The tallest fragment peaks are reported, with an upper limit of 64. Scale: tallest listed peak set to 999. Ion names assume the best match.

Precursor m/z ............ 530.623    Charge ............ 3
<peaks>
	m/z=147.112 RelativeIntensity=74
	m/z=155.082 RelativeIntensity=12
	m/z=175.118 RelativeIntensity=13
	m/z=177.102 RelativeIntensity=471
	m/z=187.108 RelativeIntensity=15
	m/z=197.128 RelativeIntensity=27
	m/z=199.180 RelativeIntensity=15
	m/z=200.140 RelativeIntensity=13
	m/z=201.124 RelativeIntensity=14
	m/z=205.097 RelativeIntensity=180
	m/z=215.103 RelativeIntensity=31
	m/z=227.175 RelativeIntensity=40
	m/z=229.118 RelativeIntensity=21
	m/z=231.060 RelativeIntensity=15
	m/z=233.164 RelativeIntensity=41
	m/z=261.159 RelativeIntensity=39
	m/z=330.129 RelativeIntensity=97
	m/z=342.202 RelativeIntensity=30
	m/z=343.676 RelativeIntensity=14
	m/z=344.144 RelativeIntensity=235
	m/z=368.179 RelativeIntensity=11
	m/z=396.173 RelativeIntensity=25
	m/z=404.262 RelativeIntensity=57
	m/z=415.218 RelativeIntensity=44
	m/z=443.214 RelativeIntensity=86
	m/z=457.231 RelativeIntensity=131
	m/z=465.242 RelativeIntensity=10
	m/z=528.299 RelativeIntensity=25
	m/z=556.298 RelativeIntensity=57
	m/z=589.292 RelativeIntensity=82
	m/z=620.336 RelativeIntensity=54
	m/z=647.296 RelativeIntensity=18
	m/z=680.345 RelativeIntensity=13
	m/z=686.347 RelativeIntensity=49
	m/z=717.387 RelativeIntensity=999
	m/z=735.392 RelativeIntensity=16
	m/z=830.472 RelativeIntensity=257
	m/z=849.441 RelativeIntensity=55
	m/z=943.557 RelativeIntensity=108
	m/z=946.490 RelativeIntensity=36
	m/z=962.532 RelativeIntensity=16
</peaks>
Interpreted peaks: {"147.112": "y1", "404.262": "y3", "620.336": "y5", "717.387": "y6", "830.472": "y7", "943.557": "y8", "205.097": "b2", "177.102": "a2", "187.108": "internal-VD-28", "199.180": "internal-II-28", "201.124": "internal-DI-28", "215.103": "internal-VD", "227.175": "internal-II", "229.118": "internal-DI", "231.060": "internal-DD", "330.129": "internal-VDD", "342.202": "internal-DII", "344.144": "internal-DDI", "443.214": "internal-VDDI", "457.231": "internal-DDII"}
Call: GFVDDIIIPSETRK (confidence 0.99)
Molecular formula: C71H116N18O23 | Theoretical neutral mass: 1588.8461 Da | Intensity explained: 83% | Protein: Propionyl-CoA carboxylase beta chain, mitochondrial (pccb-1, Q20676) | Residues: 497-510 | Protein's organism: Caenorhabditis elegans | Neutral mass: 1588.847 Da | Order not fixed by the main ion series: G1-F2, V3-I6, S10-E11, T12-R13

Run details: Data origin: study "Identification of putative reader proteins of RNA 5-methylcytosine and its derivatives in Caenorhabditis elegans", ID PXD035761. The origin of the sample is Caenorhabditis elegans. Recorded for this sample: material: whole worm lysate, RNA bait pulldown; time: gravid adult; medium: NGM plates with E. coli HB101. Enzyme used for proteolysis: trypsin. The mass spectrometer used for acquisition was Q Exactive. The software merged each recognised isotope cluster into one peak at charge 1.